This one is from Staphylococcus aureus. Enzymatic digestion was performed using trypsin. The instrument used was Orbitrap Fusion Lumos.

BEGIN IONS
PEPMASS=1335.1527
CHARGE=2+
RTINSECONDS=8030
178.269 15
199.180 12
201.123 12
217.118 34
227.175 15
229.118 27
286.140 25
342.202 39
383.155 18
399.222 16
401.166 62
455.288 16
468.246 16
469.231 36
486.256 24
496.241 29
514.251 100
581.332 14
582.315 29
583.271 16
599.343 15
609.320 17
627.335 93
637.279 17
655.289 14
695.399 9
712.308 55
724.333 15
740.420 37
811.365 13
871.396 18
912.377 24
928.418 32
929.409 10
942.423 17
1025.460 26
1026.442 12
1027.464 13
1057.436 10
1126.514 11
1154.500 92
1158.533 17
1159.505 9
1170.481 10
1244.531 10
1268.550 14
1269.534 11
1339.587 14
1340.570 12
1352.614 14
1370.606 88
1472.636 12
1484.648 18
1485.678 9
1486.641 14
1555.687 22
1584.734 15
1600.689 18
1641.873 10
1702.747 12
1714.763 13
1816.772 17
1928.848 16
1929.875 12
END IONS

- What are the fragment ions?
  y2 +PT at 217.118, y8 at 871.396, y9 +G at 928.418, y11 +MV at 1158.533, y12^2+ +D at 637.279, y13 +P at 1370.606, y14 +N at 1484.648, y15 +A at 1555.687, y16 +F at 1702.747, y18 +LN at 1929.875, b3 +GDL at 286.140, b4 +D at 401.166, b5 +L at 514.251, b6 +I at 627.335, b7 +I at 740.420, b4-H2O at 383.155, b5-H2O at 496.241, b6-H2O at 609.320, a5 at 486.256, a6 at 599.343, LI-CO internal at 199.180, DL-CO internal at 201.123, LI internal at 227.175, DL internal at 229.118, LDL internal at 342.202, LDLI internal at 455.288

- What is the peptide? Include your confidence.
  GDLDLIILNFANPDMVGHSGMLEPT 0.99